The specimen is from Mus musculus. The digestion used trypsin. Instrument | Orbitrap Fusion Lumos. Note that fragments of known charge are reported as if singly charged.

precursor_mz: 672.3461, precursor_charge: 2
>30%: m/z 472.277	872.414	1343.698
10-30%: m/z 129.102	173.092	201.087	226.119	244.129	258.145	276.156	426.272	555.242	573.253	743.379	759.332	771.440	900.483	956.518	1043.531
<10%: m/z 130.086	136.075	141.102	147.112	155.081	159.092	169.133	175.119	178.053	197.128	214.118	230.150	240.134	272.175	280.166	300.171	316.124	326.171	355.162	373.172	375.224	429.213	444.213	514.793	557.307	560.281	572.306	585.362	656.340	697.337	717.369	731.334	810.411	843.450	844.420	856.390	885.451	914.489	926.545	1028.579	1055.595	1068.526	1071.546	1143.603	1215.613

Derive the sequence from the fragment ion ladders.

Taking the precursor at m/z 672.3461 with its charge of 2+, we get a neutral mass of 1342.678 Da.

y series, C-terminal residue first, counted from water plus a proton (19.018):
y1 147.112: +128.094 = K
y2 276.156: +129.044 = maybe E
y3 375.224: +99.068 = V
y4 472.277: +97.053 = P
y5 585.362: +113.085 = L/I
y6 771.440: +186.078 = W
y7 900.483: +129.043 = E
y8 1028.579: +128.096 = K
y9 1143.603: +115.024 = D
MH+ - last y ion: 200.08 = a gap, perhaps A + E

b series from the N-terminal end, starting value H+ (1.007):
b2 201.087: +200.080 = a gap, perhaps A + E
b4 444.213: +243.126 = a gap, perhaps D + K, or R + S
b5 573.253: +129.040 = E
b6 759.332: +186.079 = W
b7 872.414: +113.082 = L/I

That gives <gap 200.080>DKEWLPV<gap 129.044>K; these steps do not settle the rest. I and L are not distinguished.

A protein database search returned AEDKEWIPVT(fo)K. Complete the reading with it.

200.080 = AE (calculated 200.080)
129.044 = T(fo) (calculated 129.043)
Calculated mass 1342.677 Da; observed 1342.678 Da.

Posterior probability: 90%
Fragment assignments:
147.112 → y1
276.156 → y2
375.224 → y3
472.277 → y4
585.362 → y5
771.440 → y6
900.483 → y7
1028.579 → y8
514.793 → y8^2+
1143.603 → y9
572.306 → y9^2+
201.087 → b2
444.213 → b4
573.253 → b5
759.332 → b6
872.414 → b7
129.102 → y1-H2O
130.086 → y1-NH3
258.145 → y2-H2O
555.242 → b5-H2O
173.092 → a2
731.334 → a6
844.420 → a7
169.133 → int PV-CO
197.128 → int PV
244.129 → int DK
272.175 → int WI-CO
300.171 → int WI
326.171 → int PVT(fo)
355.162 → int EDK-H2O
373.172 → int EDK
429.213 → int EWI
557.307 → int KEWI
159.092 → imm W